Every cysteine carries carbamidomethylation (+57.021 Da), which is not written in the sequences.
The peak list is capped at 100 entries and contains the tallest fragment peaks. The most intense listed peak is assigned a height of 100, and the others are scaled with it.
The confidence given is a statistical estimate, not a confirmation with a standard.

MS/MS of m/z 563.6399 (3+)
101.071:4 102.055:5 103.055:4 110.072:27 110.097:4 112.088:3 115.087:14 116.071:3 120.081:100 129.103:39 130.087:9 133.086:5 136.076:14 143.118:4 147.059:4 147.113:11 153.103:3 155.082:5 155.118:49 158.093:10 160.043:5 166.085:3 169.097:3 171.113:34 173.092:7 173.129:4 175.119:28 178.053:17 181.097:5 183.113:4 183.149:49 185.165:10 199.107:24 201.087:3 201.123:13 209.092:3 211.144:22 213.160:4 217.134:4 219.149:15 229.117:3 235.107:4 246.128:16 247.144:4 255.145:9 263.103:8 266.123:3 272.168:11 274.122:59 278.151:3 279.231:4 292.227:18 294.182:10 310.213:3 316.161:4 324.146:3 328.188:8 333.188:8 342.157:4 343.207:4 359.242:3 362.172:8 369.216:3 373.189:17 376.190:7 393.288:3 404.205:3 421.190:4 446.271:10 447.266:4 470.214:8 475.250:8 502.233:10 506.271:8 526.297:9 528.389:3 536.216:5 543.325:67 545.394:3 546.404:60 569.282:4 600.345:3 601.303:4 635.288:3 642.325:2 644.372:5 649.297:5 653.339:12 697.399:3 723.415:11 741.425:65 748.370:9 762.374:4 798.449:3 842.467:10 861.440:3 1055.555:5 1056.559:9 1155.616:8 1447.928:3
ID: [Carbamyl]-VMVLDFVTPTPLGTR - high, 99%
PTMs: carbamylation on the N-terminus | Elemental formula: C76H125N19O22S | Calculated monoisotopic mass: 1687.8967 Da | Precursor mass error: +0.7 ppm | Cleavages seen: 11 of 14 | Organism: Homo sapiens | Observed mass: 1687.898 Da
Fragment ions: 175.12 = y1; 333.19 = y3; 446.27 = y4; 543.33 = y5; 272.17 = y5^2; 644.37 = y6; 741.43 = y7; 842.47 = y8; 274.12 = b2; 373.19 = b3; 601.30 = b5; 748.37 = b6; 158.09 = y1-NH3; 316.16 = y3-NH3; 526.30 = y5-NH3; 723.42 = y7-H2O; 115.09 = a1; 246.13 = a2; 328.19 = int VLD; 362.17 = int DFV; 369.22 = int TPLG; 112.09 = imm(R-NH3); 120.08 = imm(F)

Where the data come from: The sample analysed here came from Homo sapiens. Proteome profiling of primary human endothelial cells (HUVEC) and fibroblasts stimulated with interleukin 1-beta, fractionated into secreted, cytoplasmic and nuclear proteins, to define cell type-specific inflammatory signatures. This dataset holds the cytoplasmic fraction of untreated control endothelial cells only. Experimental condition: strain: HUVEC (primary human umbilical vein endothelial cells); material: endothelial cells; extract: cytoplasmic protein fraction; treatment: untreated control; method: Q Exactive, data-dependent acquisition, label-free. Proteins were cut into peptides with trypsin. Fragment ions were generated by HCD.